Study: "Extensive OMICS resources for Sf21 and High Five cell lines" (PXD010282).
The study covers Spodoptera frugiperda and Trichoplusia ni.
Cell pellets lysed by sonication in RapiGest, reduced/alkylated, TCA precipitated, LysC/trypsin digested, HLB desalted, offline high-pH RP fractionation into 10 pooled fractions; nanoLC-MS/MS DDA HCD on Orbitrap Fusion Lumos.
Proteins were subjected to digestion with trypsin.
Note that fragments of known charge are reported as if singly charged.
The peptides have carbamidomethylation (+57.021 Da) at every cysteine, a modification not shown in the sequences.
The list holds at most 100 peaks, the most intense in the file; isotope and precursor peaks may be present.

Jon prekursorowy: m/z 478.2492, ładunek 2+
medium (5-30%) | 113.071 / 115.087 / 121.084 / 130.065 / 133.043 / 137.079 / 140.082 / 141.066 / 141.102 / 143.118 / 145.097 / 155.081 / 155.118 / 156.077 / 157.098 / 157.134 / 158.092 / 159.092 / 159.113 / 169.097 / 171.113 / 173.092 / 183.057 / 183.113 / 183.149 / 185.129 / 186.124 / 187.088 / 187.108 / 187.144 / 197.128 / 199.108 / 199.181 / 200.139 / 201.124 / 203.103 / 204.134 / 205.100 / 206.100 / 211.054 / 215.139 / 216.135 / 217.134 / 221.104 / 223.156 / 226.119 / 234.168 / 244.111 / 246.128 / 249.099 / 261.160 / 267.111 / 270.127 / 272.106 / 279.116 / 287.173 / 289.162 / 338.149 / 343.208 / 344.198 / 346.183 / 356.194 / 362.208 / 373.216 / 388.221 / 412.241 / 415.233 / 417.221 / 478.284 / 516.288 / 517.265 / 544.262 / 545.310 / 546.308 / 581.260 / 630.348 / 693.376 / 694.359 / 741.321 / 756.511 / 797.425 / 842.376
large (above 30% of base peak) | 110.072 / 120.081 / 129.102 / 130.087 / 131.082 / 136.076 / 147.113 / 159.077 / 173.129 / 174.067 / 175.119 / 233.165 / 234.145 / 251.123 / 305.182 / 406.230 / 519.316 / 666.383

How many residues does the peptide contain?
Residue count: 9.

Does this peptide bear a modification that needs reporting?
None.

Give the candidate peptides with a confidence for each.
GTMFITASK
Match confidence: secure

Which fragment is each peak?
y1 147.113; y2 234.145; y3 305.182; y4 406.230; y5 519.316; y6 666.383; y7 797.425; b2 159.077; y1-H2O 129.102; y1-NH3 130.087; y2-H2O 216.135; y3-H2O 287.173; y4-H2O 388.221; b2-H2O 141.066; b3-H2O 272.106; a2 131.082; int FIT-H2O 344.198; int FIT 362.208; immonium F 120.081; immonium F 13C 121.084